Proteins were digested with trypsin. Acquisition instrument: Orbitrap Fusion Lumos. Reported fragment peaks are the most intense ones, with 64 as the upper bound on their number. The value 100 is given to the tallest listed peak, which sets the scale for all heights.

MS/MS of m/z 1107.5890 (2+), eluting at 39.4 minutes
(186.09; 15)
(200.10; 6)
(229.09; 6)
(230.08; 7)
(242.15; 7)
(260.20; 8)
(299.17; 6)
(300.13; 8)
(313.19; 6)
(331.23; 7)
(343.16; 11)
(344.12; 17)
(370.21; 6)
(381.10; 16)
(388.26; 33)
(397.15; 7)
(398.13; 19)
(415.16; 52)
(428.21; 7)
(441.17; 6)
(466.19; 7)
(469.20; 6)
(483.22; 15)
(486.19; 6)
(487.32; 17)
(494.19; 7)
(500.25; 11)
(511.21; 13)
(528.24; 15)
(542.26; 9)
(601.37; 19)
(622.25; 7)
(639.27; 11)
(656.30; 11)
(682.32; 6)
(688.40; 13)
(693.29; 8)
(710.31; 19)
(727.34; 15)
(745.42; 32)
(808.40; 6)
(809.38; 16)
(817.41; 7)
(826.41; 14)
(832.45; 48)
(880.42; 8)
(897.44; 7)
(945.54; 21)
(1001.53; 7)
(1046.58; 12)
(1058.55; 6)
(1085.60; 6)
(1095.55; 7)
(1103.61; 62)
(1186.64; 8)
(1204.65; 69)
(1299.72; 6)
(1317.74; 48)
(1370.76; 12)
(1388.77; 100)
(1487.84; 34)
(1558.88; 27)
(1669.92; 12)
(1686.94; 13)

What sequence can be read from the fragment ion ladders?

Precursor: m/z 1107.5890; charge: 2+; neutral mass: 2213.163 Da.

Reading from the C-terminal end, the y series starts at water plus a proton (19.018):
y2 260.20: +241.18 = a mass that would fit K + L/I
y3 331.23: +71.03 = A
y4 388.26: +57.03 = G
y5 487.32: +99.06 = V
y6 601.37: +114.05 = N
y7 688.40: +87.03 = S
y8 745.42: +57.02 = G
y9 832.45: +87.03 = S
y10 945.54: +113.09 = L/I
y11 1046.58: +101.04 = T
y12 1103.61: +57.03 = G
y13 1204.65: +101.04 = T
y14 1317.74: +113.09 = L/I
y15 1388.77: +71.03 = A
y16 1487.84: +99.07 = V
y17 1558.88: +71.04 = A
y18 1686.94: +128.06 = Q
Remaining mass between the last y ion and MH+: 527.23 = a stretch of undetermined residues

The b ions, taken from the N-terminus, build up from a proton (1.007):
b2 186.09: +185.08 = a mass that would fit A + N, or G + Q
b3 300.13: +114.04 = N
b4 415.16: +115.03 = D
b5 528.24: +113.08 = L/I
b6 656.30: +128.06 = Q
b7 727.34: +71.04 = A
b8 826.41: +99.07 = V
b9 897.44: +71.03 = A

That gives (185.08 Da)NDLQAVALTGTLSGSNVGA(241.18 Da); these steps do not settle the rest. L = Leu or Ile.

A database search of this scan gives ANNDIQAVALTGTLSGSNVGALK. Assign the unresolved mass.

185.08: AN, 185.080 by calculation
241.18: LK, 241.179 by calculation
Calculated mass 2213.165 Da; observed 2213.163 Da.

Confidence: 0.99
Annotated peaks: 186.09 b2; 200.10 internal QA; 229.09 internal NN; 230.08 internal ND; 242.15 internal IQ; 260.20 y2; 299.17 internal QAV; 300.13 b3; 313.19 internal IQA; 331.23 y3; 343.16 internal NDI; 344.12 internal NND; 370.21 internal QAVA; 388.26 y4; 397.15 b4-H2O; 398.13 b4-NH3; 415.16 b4; 428.21 internal DIQA; 487.32 y5; 500.25 a5; 511.21 b5-NH3; 528.24 b5; 601.37 y6; 639.27 b6-NH3; 656.30 b6; 688.40 y7; 710.31 b7-NH3; 727.34 b7; 745.42 y8; 808.40 b8-H2O; 809.38 b8-NH3; 826.41 b8; 832.45 y9; 880.42 b9-NH3; 897.44 b9; 945.54 y10; 1046.58 y11; 1085.60 y12-H2O; 1103.61 y12; 1186.64 y13-H2O; 1204.65 y13; 1299.72 y14-H2O; 1317.74 y14; 1370.76 y15-H2O; 1388.77 y15; 1487.84 y16; 1558.88 y17; 1669.92 y18-NH3; 1686.94 y18